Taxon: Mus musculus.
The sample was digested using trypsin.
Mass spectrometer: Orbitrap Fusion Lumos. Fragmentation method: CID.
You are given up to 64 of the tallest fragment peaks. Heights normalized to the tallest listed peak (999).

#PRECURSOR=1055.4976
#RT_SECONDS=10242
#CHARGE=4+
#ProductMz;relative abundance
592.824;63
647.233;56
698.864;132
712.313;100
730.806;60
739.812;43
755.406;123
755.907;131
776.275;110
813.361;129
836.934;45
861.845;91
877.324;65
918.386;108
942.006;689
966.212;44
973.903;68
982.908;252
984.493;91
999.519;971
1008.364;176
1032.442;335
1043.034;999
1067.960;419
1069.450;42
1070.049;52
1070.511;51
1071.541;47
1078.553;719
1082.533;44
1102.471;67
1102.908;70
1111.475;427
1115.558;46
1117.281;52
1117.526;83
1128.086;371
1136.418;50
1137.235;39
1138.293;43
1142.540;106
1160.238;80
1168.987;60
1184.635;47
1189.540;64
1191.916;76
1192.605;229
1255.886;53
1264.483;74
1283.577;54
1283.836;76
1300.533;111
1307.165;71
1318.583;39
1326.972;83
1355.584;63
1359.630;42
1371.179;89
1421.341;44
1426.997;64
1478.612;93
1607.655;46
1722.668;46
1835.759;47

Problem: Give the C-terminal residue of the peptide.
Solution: That is arginine (R).

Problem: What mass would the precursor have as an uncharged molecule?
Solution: (m/z − 1.00728) × 4 = 4217.961 Da.

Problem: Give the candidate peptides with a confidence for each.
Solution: EMDGDVETMQQTIEDLEVASDPLYLPDPDPTKFPINR (98%)

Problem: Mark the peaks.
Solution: 1043.034 = y(18)++, 999.519 = y(17)++, 1078.553 = y(19)++, 942.006 = y(16)++, 1128.086 = y(20)++, 1192.605 = y(21)++, 1008.364 = b(9), 698.864 = y(12)++, 755.907 = y(13)++ M+1, 755.406 = y(13)++, 776.275 = b(7), 1478.612 = b(13), 1371.179 = y(24)++, 1264.483 = b(11), 877.324 = b(8), 592.824 = y(10)++, 647.233 = b(6), 1070.049 = y(19)-NH3++, 1136.418 = b(10), 1835.759 = b(16), 1184.635 = y(10), 1607.655 = b(14), 1722.668 = b(15), 836.934 = y(14)++

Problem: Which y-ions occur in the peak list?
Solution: y10, y12, y13, y14, y16, y17, y18, y19, y20, y21 and y24.

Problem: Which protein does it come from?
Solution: DCC-interacting protein 13-alpha (Appl1, Q8K3H0), residues 239 to 275.

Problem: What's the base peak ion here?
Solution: Peak m/z 1043.034 -> y(18)++: the last 18 residues (SDPLYLPDPDPTKFPINR), charge 2+.